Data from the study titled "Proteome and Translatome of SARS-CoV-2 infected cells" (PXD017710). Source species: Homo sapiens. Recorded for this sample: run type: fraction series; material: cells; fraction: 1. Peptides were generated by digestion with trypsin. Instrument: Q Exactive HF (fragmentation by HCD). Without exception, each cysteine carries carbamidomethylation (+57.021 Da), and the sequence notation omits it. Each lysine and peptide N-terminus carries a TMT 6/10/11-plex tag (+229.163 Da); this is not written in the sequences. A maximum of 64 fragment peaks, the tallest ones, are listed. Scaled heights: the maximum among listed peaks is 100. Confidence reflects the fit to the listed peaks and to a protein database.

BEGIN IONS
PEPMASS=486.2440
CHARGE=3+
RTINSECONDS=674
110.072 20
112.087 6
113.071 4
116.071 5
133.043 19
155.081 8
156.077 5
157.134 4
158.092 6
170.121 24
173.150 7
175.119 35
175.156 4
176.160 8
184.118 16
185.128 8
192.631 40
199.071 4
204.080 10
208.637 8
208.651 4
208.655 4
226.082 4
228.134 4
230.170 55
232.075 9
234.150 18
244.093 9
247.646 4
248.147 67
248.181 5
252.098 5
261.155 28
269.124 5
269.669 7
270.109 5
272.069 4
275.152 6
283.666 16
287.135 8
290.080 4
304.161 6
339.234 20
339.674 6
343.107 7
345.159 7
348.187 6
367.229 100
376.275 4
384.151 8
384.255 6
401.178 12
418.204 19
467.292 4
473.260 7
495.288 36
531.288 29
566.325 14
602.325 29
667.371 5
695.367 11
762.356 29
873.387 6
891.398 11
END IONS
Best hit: HQAECALNER
Probability correct: 0.99
Next best: -
PTMs: only the fixed ones | Chemical formula: C56[13C]4H98N19[15N]O20S | Precursor mass error: +0.7 ppm | Matched intensity: 74% | Bond coverage: 9 of 9 | Measured neutral mass: 1455.710 Da | Order not fixed by the main ion series: none
Peaks accounted for:
367.229 → b1
248.147 → b2++
230.170 → tag ion
495.288 → b2
175.119 → y1
602.325 → y5
762.356 → y6
531.288 → y4
339.234 → a1
110.072 → imm H
133.043 → imm C(cam)
418.204 → y3
184.118 → b1++
283.666 → b3++
566.325 → b3
401.178 → y3-NH3
695.367 → b4
891.398 → y7
204.080 → internal CA-CO
232.075 → internal CA
244.093 → internal NE
185.128 → internal AL
287.135 → y2-NH3
345.159 → internal CAL
275.152 → b3-NH3++
348.187 → b4++
158.092 → y1-NH3
873.387 → y7-H2O
304.161 → y2
112.087 → imm R-NH3
339.674 → b4-NH3++
667.371 → a4
290.080 → internal EC
228.134 → internal LN
157.134 → internal AL-CO
272.069 → internal EC-H2O
226.082 → internal NE-H2O
467.292 → a2